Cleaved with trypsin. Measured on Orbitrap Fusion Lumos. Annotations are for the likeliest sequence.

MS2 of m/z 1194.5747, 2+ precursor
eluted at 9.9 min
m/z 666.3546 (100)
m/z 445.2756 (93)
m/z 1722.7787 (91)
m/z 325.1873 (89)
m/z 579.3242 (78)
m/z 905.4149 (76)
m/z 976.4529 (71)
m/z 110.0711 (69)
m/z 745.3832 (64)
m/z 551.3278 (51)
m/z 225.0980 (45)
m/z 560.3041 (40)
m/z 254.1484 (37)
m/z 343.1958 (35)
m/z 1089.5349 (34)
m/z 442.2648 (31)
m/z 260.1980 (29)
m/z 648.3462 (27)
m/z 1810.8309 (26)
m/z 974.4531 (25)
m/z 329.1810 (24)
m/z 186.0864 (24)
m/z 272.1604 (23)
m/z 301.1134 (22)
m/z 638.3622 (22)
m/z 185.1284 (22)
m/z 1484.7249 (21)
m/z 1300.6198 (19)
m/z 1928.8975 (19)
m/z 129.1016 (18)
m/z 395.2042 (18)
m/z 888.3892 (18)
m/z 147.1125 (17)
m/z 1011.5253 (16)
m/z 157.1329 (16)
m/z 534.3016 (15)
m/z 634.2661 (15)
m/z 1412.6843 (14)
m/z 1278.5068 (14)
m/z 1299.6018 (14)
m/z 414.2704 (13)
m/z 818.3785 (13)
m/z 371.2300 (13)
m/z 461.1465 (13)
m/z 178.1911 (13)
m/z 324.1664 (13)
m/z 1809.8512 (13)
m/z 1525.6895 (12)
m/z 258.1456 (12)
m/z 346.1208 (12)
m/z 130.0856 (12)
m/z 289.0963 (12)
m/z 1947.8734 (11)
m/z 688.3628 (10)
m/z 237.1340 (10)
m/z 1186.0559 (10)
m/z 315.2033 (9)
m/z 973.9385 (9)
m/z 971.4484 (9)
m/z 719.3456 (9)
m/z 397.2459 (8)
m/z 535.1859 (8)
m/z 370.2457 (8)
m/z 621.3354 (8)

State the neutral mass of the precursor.
Neutral mass = 2 × (m/z − 1.00728) = 2387.135 Da.

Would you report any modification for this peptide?
Yes. The peptide carries the following: carbamidomethylation on C11 and carbamidomethylation on C15.

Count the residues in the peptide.
Length: 22 residues.

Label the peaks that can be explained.
y1+ at 147.1125; y2+ at 260.1980; y4+ at 445.2756; y5+ at 560.3041; y6+ at 688.3628; y7+ at 745.3832; y8+ at 905.4149; y9+ at 976.4529; y10+ at 1089.5349; y15+ at 1722.7787; y17++ at 973.9385; b2+ at 185.1284; b3+ at 272.1604; b4+ at 343.1958; b5+ at 442.2648; b6+ at 579.3242; b7+ at 666.3546; b10+ at 1011.5253; b12+ at 1299.6018; b13+ at 1412.6843; y1-H2O+ at 129.1016; y1-NH3+ at 130.0856; y3-H2O+ at 370.2457; y3-NH3+ at 371.2300; y8-NH3+ at 888.3892; b3-H2O+ at 254.1484; b4-H2O+ at 325.1873; b7-H2O+ at 648.3462; b17-H2O+ at 1810.8309; a2+ at 157.1329; a4+ at 315.2033; a5+ at 414.2704; a6+ at 551.3278; a7+ at 638.3622; prec-NH3++ at 1186.0559; int(GQ) at 186.0864; int(HS) at 225.0980; int(VH) at 237.1340; int(SAV) at 258.1456; int(C[Carbamidomethyl]Q) at 289.0963; int(GQD) at 301.1134; int(VHS) at 324.1664; int(SAVH) at 395.2042; int(C[Carbamidomethyl]GQD) at 461.1465; int(PTFC[Carbamidomethyl]Q) at 634.2661; Imm-H at 110.0711

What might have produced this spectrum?
ALSAVHSPTFC[Carbamidomethyl]QLAC[Carbamidomethyl]GQDGQLK (confident, 99%)

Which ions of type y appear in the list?
y1, y2, y4, y5, y6, y7, y8, y9, y10, y15 and y17.